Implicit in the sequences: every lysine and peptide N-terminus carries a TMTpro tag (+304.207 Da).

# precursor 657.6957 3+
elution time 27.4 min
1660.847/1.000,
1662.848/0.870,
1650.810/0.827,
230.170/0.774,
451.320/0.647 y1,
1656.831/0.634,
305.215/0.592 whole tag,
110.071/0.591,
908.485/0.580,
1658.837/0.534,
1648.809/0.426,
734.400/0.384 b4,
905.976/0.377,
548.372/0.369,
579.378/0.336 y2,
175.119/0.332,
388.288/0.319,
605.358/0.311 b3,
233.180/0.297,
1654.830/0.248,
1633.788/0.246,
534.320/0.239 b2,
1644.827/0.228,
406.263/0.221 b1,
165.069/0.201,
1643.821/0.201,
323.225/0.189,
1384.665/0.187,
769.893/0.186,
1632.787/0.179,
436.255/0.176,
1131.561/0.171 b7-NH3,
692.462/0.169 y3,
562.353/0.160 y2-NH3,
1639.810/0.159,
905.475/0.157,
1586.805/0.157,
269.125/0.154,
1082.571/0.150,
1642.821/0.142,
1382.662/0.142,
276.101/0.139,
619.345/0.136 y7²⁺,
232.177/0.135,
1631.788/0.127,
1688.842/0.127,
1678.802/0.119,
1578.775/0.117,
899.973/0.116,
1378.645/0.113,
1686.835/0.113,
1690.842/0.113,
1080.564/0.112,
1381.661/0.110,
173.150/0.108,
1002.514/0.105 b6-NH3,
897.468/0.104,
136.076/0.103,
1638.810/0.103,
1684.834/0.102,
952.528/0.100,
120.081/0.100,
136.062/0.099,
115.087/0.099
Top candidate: TQAEEREMIQK
Match probability: 99%
Mods: only the fixed ones | Molecular formula: C71[13C]14H145N19[15N]4O27S | Monoisotopic mass: 1970.0752 Da | Backbone bonds with an ion: 7 of 10 | Protein: AP-1 complex subunit gamma-1 (AP1G1, O43747) | Residues: 19-29 | Organism: Homo sapiens

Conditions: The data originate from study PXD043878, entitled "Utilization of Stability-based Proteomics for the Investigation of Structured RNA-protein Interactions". The biological material was derived from Homo sapiens. Experimental condition: strain: LNCaP; material: nuclear lysate. The protease here was trypsin. Instrument: Orbitrap Exploris 480; fragmentation: HCD.